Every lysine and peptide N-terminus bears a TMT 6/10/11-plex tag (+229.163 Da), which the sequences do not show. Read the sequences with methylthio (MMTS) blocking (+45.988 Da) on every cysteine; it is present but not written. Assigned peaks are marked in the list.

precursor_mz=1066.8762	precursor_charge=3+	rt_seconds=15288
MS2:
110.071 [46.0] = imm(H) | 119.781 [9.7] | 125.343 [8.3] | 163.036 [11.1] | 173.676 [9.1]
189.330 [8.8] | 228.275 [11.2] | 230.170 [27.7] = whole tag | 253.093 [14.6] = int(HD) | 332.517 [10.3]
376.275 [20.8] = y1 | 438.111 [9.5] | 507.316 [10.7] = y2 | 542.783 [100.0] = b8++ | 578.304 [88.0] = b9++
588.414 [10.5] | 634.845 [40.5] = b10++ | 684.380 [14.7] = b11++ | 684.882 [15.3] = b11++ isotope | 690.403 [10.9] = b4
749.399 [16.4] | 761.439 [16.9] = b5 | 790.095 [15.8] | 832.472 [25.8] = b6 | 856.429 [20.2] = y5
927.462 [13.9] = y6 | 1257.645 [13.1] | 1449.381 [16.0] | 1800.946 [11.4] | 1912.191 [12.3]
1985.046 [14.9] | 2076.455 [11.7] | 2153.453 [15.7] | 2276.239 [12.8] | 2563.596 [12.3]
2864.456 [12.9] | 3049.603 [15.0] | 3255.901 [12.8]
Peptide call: FEALAAHDALVELSGAMNTTACSLMK
P(correct): 0.90
Alternative assignments: none found
Mods: only the fixed ones
Monoisotopic mass: 3197.5999 Da
Mass error: +2.2 ppm
Matched intensity: 62%
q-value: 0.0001
Stretches of unproven order: F1-L4, H7-D8, E12-T20, C22-L24

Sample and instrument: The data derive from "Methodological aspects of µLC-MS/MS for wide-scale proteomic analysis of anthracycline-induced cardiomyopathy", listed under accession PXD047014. Origin (species): Oryctolagus cuniculus. Conditions of this sample: strain: New Zealand White; material: left ventricular myocardium; tmt channels: daunorubicin-treated and saline control, 3 animals each. Proteins were proteolysed with trypsin. Precursors were fragmented using HCD; instrument: Q Exactive.